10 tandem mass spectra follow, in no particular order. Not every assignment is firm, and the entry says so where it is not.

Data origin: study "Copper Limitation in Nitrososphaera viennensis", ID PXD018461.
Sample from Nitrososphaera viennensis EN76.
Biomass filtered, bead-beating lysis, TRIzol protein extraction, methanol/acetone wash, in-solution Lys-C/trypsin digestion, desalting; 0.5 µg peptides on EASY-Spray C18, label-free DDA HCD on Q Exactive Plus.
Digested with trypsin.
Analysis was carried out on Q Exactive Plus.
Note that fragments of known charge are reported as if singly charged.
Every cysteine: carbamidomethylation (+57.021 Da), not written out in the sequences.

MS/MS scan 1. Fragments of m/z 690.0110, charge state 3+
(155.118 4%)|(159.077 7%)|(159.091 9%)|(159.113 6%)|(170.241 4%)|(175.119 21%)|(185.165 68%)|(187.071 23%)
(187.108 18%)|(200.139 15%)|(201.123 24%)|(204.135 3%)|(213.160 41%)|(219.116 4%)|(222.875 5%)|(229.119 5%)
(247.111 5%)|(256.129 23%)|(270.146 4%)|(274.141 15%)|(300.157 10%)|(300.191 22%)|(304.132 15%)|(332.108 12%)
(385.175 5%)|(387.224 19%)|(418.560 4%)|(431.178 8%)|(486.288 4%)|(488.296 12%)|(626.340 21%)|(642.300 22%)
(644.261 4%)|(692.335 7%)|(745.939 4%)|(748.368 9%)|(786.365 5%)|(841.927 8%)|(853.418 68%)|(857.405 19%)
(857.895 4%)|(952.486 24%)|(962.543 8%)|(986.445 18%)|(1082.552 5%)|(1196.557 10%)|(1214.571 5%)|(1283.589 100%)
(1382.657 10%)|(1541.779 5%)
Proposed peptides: no confident match

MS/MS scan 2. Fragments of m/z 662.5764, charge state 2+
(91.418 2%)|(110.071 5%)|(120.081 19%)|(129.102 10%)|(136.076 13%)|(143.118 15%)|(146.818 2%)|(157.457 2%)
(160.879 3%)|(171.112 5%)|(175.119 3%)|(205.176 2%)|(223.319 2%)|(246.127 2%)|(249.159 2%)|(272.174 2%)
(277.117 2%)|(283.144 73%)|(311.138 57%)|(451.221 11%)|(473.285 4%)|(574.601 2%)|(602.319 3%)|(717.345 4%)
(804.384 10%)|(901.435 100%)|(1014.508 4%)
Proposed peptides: unidentified

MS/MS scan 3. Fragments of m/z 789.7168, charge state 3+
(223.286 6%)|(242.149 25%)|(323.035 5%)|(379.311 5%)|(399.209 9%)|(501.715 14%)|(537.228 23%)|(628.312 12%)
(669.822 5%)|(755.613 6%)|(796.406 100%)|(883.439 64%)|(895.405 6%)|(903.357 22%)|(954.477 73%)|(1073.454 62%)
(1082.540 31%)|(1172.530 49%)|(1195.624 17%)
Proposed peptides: not identified

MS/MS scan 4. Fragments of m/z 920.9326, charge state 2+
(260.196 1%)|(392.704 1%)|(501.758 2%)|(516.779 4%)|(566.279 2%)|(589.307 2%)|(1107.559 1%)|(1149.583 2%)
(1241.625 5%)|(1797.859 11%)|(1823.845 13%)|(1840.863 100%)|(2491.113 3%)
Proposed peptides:
  M(+15.99)ERSLSRQGETM(+15.99)VER - 0.50
Peak labels:
m/z 1840.863: precursor

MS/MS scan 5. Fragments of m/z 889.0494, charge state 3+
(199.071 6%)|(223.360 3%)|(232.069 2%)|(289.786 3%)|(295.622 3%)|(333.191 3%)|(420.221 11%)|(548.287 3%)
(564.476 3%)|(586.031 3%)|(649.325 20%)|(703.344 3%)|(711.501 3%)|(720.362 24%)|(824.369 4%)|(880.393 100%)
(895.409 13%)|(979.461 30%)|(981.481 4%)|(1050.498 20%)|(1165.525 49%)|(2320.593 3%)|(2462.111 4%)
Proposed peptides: no confident match

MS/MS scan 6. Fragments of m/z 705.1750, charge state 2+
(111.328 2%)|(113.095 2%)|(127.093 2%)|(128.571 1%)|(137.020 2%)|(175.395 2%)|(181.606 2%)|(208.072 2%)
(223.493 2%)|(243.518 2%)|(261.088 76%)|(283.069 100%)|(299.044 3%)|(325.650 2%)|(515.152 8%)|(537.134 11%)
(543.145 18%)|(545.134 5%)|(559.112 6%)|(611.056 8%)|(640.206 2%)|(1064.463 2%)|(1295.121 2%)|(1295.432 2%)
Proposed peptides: no peptide assigned

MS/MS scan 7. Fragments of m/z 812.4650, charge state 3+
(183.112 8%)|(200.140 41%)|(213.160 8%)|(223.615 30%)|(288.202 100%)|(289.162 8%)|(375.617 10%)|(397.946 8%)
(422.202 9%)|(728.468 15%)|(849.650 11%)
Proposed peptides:
  QVGPGVQTRIPFVDNVLVIDIR - 0.60
Peak labels:
m/z 200.140: a2
m/z 213.160: internal VL
m/z 288.202: y2
m/z 422.202: b5-17
m/z 728.468: y6

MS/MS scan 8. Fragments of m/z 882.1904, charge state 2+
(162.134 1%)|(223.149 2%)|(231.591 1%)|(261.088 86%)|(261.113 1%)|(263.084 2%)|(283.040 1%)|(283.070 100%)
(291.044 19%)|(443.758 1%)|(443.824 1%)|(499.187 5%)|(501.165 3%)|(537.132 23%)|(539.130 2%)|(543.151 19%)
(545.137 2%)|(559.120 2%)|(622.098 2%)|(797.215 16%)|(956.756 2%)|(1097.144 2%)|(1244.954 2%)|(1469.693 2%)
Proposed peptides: unidentified

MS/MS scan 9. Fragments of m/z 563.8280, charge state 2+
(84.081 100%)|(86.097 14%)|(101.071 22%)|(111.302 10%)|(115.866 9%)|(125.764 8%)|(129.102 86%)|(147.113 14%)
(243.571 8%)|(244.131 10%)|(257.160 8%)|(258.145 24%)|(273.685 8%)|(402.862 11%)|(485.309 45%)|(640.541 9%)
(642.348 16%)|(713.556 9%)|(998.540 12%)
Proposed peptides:
  KDGIDIPLQK - 0.90
Cleavages seen: 3 of 9
Peak labels:
m/z 84.081: imm. K-17
m/z 86.097: imm. L/I
m/z 101.071: imm. Q
m/z 129.102: y1-18
m/z 147.113: y1
m/z 244.131: b2
m/z 257.160: y2-18
m/z 258.145: y2-17
m/z 485.309: y4
m/z 642.348: b6

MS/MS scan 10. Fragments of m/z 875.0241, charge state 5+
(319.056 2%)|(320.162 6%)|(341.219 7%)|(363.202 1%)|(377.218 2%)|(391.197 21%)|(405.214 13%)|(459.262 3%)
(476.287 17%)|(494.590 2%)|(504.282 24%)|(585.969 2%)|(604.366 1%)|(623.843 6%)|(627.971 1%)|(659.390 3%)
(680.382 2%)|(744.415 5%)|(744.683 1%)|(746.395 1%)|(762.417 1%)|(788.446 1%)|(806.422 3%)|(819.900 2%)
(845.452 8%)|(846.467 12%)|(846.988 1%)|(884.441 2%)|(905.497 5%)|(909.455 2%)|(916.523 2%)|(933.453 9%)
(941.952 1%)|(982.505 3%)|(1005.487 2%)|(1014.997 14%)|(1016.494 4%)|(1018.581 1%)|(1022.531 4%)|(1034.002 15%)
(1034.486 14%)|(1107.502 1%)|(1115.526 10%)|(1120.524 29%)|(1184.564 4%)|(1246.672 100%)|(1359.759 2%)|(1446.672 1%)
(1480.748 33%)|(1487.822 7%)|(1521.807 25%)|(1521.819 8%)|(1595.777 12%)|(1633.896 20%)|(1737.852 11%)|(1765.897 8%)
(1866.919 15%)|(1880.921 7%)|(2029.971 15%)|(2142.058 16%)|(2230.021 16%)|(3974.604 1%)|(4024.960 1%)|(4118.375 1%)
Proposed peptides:
  IEYDQTVRDPHGNIVQYLYGEDGIDPAKSDHGEAVNISR - 0.90
Cleavages seen: 16 of 38
Peak labels:
m/z 341.219: internal IVQ
m/z 391.197: internal VQY
m/z 405.214: internal QYL
m/z 504.282: internal IVQY
m/z 659.390: y6
m/z 819.900: b14^2
m/z 845.452: y8
m/z 933.453: b16^2
m/z 982.505: y9
m/z 1005.487: b8
m/z 1014.997: b17^2
m/z 1034.002: y20^2
m/z 1115.526: y21^2
m/z 1120.524: b9
m/z 1184.564: y11
m/z 1480.748: y14
m/z 1595.777: y15
m/z 1737.852: b15
m/z 1765.897: y17
m/z 1880.921: y18
m/z 2142.058: b18
m/z 2230.021: y21